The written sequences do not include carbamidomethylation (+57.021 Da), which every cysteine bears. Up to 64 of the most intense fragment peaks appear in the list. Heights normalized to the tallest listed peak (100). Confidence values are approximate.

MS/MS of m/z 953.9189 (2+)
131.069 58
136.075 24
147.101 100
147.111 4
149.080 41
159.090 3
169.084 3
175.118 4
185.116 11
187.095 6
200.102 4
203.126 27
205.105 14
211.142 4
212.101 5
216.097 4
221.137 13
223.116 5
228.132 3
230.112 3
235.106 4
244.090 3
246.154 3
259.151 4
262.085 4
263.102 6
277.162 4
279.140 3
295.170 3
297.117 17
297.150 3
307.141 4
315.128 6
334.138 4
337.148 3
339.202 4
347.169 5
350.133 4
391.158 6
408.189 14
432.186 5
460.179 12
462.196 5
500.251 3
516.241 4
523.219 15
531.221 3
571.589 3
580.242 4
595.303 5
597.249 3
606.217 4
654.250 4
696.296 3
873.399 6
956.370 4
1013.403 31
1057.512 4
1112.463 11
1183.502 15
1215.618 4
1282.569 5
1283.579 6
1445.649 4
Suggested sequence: GAFDAYVAVGGGSTMDTCK
Confidence in the match: 0.99
Could also be: -
Formula: C80H123N21O29S2
Monoisotopic mass: 1905.8237 Da
Error: -0.2 ppm
Cleavages seen: 12 of 18
Measured neutral mass: 1905.823 Da
Residues whose order the peaks leave open: G1-D4, G11-T14
Labelled peaks: 147.11 -> y1 | 307.14 -> y2 | 408.19 -> y3 | 523.22 -> y4 | 654.25 -> y5 | 956.37 -> y9 | 1013.40 -> y10 | 1112.46 -> y11 | 1183.50 -> y12 | 1282.57 -> y13 | 1445.65 -> y14 | 391.16 -> b4 | 462.20 -> b5 | 228.13 -> internal AVG | 334.14 -> internal AFD | 350.13 -> internal DAY | 136.08 -> Y immonium | 1283.58 -> y13 iso1

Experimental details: Sample source (organism): Sus scrofa domesticus. Sample details: material: heart tissue (left ventricle); treatment: control (normobaric ventilation); extract: Triton X-100 insoluble pellet (myofilaments). Cleaved with trypsin. Spectra were recorded on Q Exactive using HCD fragmentation.